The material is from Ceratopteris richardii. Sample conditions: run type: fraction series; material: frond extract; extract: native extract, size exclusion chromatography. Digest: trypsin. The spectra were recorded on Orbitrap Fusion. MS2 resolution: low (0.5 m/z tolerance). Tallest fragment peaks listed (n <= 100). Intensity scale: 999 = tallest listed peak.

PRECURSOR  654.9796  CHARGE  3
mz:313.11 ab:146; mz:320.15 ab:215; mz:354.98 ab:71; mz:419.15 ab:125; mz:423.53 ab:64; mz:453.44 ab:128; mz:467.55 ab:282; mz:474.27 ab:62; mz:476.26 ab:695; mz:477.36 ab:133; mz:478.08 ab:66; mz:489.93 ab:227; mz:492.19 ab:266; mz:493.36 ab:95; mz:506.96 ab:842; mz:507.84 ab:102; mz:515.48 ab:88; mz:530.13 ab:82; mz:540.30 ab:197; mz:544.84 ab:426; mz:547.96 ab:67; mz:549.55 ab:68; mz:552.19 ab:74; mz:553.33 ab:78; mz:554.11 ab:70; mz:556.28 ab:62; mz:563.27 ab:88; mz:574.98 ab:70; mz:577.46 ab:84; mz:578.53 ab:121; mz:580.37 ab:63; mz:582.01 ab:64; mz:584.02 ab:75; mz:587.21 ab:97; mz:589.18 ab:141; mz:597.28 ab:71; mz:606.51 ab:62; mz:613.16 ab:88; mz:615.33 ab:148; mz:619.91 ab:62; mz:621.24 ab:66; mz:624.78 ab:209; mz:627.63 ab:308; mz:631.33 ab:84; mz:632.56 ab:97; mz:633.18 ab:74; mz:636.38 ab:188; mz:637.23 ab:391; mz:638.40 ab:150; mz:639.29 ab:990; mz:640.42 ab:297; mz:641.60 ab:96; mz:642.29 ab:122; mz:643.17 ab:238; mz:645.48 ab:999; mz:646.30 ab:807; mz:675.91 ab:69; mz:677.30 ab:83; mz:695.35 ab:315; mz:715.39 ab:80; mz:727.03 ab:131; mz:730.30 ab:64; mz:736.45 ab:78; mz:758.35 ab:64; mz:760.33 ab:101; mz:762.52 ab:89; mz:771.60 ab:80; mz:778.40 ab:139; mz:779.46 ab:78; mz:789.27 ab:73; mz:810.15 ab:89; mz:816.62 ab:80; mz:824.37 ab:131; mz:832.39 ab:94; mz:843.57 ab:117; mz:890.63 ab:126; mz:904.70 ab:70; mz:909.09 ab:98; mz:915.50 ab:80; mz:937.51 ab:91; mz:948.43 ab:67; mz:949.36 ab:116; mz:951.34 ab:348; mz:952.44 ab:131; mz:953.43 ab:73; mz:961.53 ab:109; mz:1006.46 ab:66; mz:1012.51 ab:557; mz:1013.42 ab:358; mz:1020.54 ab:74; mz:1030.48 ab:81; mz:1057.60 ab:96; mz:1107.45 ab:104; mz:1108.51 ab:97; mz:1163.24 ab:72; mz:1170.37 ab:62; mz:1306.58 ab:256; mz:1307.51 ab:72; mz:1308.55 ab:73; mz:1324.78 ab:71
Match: HGPSLM[Oxidation]PGGTPEAYEYIK
Conf.: 99%
Modifications: oxidation on M6
Chemical formula: C88H131N21O28S
Bonds covered: 8 of 17
Protein match: 6-phosphogluconate dehydrogenase, decarboxylating (KP509_32G075900, A0A8T2QV89)
Location: 142-159
Species: Ceratopteris richardii
Measured neutral mass: 1961.917 Da
Residues whose order the peaks leave open: H1-L5, P7-T10, E15-I17
Fragment matches: y4 = 552.19, y5 = 715.39, y7 = 915.50, y8 = 1012.51, y8^2+ = 506.96, y12 = 1324.78, b5 = 492.19, b6 = 639.29, b6^2+ = 320.15, b10 = 951.34, b10^2+ = 476.26, b12^2+ = 589.18, b13^2+ = 624.78, b17^2+ = 909.09, b5-18 = 474.27, b6-18 = 621.24, b9-18 = 832.39, b11-18 = 1030.48, b16-18^2+ = 843.57, b5 isotope = 493.36, b6 isotope = 640.42, b10 isotope = 952.44, y8 isotope = 1013.42